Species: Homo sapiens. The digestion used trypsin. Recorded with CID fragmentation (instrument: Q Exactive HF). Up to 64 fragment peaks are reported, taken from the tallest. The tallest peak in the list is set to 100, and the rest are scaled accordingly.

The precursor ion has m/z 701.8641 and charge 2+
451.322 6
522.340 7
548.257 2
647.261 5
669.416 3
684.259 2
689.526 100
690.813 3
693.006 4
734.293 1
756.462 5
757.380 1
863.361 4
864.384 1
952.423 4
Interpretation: (ac)-M(ox)TDAAVSFAK(tmtpro) 0.90
Modified residues: acetylation on the N-terminus, oxidation on M1 and a TMTpro tag on K10
Elemental formula: C55[13C]7H100N12[15N]2O20S
Error: +0.1 ppm
Bond coverage: 4 of 9
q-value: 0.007
From protein: ADP/ATP translocase 2 (SLC25A5, P05141)
Species: Homo sapiens
Order taken from the database: M1-V6
Annotation:
451.322 6 y1
522.340 7 y2
548.257 2 unassigned
647.261 5 b6
669.416 3 y3
684.259 2 unassigned
689.526 100 unassigned
690.813 3 unassigned
693.006 4 unassigned
734.293 1 b7
756.462 5 y4
757.380 1 unassigned
863.361 4 b8-H2O
864.384 1 unassigned
952.423 4 b9